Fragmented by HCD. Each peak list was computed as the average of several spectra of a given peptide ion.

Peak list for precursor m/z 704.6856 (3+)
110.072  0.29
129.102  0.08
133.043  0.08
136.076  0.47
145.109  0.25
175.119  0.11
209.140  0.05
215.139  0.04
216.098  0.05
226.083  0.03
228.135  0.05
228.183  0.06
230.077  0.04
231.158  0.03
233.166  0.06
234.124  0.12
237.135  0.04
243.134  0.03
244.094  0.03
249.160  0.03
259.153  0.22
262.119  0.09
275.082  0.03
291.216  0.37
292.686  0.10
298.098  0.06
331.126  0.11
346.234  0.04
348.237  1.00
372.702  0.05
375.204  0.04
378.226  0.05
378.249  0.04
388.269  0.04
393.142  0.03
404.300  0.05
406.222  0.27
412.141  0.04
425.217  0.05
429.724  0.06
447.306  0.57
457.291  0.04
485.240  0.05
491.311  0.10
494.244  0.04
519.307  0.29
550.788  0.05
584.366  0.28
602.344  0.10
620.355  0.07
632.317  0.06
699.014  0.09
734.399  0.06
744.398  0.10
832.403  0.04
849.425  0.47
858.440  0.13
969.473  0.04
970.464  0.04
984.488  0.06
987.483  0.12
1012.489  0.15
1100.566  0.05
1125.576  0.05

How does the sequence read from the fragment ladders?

The precursor m/z of 704.6856 at charge 3+ translates to a neutral mass of 2111.035 Da.

y series, reading in from the C-terminus, initial value water plus a proton (19.018):
y1 291.216: +272.198 = K(+144.10)
y2 348.237: +57.021 = G
y3 447.306: +99.069 = V
y4 584.366: +137.060 = H
y? 744.398: +160.032 = tentatively C + G, order unknown
y? 858.440: +114.042 = N
y? 987.483: +129.043 = E
y? 1100.566: +113.083 = L/I
Final y -> MH+: 1011.48 = residues left unassigned

b series, reading in from the N-terminus, initial value a proton (1.007):
b1 259.153: +258.146 = N with the terminal +144.10
b2 406.222: +147.069 = F
b3 519.307: +113.085 = L/I
b4 620.355: +101.048 = T
b5 734.399: +114.044 = N
b6 849.425: +115.026 = D
b7 1012.489: +163.064 = Y
b8 1125.576: +113.087 = L/I

What the steps support is (itraq4)-NFLTNDYLEN[160.032 Da]HVGK(itraq4); they leave the rest open. L = Leu or Ile.

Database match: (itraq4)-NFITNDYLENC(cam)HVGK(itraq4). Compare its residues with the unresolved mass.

160.032: C(cam), 160.031 by calculation
The whole peptide comes to 2111.035 Da, against 2111.035 measured.

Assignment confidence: confident
Fragment matches: imm. H (110.07), imm. C(cam) (133.04), imm. Y (136.08), intact tag (145.11), internal HV-CO (209.14), internal IT (215.14), internal TN (216.10), internal EN-H2O (226.08), internal ND (230.08), a1 (231.16), internal HV (237.14), internal LE (243.13), internal EN (244.09), b1 (259.15), internal NC(cam) (275.08), y1 (291.22), y4 2+ (292.69), internal C(cam)H (298.10), internal TND (331.13), y2 (348.24), y5 2+ (372.70), a2 (378.23), internal NDY (393.14), b2 (406.22), internal NC(cam)H (412.14), y6 2+ (429.72), y3 (447.31), y7-H2O 2+ (485.24), a3 (491.31), y7 2+ (494.24), b3 (519.31), y8 2+ (550.79), y4 (584.37), b4-H2O (602.34), b4 (620.36), y9 2+ (632.32), precursor-NH3 3+ (699.01), b5 (734.40), y5 (744.40), b6-NH3 (832.40), b6 (849.43), y6 (858.44), y7-H2O (969.47), y7-NH3 (970.46), a7 (984.49), y7 (987.48), b7 (1012.49), y8 (1100.57), b8 (1125.58)